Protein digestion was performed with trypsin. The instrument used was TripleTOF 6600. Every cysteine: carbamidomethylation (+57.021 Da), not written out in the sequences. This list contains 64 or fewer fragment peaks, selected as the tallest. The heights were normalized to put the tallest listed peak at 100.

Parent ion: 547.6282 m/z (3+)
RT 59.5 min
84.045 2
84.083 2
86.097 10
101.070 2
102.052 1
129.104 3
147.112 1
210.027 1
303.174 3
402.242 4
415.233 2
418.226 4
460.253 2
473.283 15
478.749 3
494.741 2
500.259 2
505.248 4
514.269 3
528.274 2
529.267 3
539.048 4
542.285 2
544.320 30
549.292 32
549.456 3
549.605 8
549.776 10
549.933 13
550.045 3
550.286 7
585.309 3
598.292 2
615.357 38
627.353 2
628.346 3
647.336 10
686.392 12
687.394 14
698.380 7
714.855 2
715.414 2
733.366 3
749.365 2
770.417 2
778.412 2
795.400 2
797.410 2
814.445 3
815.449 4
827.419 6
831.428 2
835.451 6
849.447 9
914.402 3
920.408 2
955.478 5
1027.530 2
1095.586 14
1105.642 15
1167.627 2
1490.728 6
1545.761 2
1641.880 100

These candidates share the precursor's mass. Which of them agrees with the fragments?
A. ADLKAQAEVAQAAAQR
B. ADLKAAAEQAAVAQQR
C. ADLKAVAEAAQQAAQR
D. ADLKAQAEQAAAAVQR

Best fit: D

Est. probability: 0.99
Annotation:
84.045,imm E-18
86.097,imm L/I
101.070,imm Q
303.174,y2
402.242,y3
473.283,y4
505.248,b10-17^2
544.320,y5
549.292,b11^2
615.357,y6
627.353,b6
686.392,y7
698.380,b7
814.445,y8
827.419,b8
955.478,b9